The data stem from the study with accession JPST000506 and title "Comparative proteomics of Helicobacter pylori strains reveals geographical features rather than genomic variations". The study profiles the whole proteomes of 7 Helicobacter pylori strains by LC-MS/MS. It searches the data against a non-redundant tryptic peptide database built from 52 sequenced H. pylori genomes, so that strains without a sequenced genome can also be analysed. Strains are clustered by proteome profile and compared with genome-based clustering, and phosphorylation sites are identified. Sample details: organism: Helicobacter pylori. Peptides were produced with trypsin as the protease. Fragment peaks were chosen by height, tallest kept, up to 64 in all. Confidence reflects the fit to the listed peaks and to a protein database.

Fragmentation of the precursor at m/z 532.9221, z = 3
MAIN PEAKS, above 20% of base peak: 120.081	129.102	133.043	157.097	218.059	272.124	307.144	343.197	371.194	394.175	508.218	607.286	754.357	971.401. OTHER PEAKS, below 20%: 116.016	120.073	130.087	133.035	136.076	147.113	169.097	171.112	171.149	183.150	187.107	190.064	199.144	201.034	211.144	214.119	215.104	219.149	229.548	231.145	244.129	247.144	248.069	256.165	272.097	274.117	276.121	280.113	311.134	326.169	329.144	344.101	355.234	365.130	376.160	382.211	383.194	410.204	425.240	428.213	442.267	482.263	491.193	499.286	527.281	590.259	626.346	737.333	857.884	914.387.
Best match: VGDVVGVGC(cam)FVNSC(cam)K, high
Mods: carbamidomethylation on C9 and carbamidomethylation on C14 | Formula: C67H109N19O22S2 | Monoisotopic mass: 1595.7436 Da | Error: +0.5 ppm | Explained intensity: 82% | Bonds covered: 12 of 14 | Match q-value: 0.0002 | Precursor neutral mass: 1595.744 Da | Residues the ladder does not order: V1-G2, V5-G6
Fragment ions: [(120.081, "F immonium"), (129.102, "a2"), (130.087, "y1-NH3"), (133.043, "C(cam) immonium"), (147.113, "y1"), (157.097, "b2"), (171.149, "int. VV-CO"), (187.107, "int. DV-CO"), (190.064, "int. GC(cam)-CO"), (199.144, "int. VV"), (214.119, "int. VN"), (215.104, "int. DV"), (218.059, "int. GC(cam)"), (219.149, "int. FV-CO"), (244.129, "a3"), (247.144, "int. FV"), (248.069, "int. SC(cam)"), (256.165, "int. VVG"), (272.124, "b3"), (307.144, "y2"), (343.197, "a4"), (355.234, "int. VVGV"), (365.130, "int. GC(cam)F"), (371.194, "b4"), (376.160, "y3-H2O"), (394.175, "y3"), (491.193, "y4-NH3"), (499.286, "a6"), (508.218, "y4"), (527.281, "b6"), (590.259, "y5-NH3"), (607.286, "y5"), (626.346, "b7"), (737.333, "y6-NH3"), (754.357, "y6"), (914.387, "y7"), (971.401, "y8")]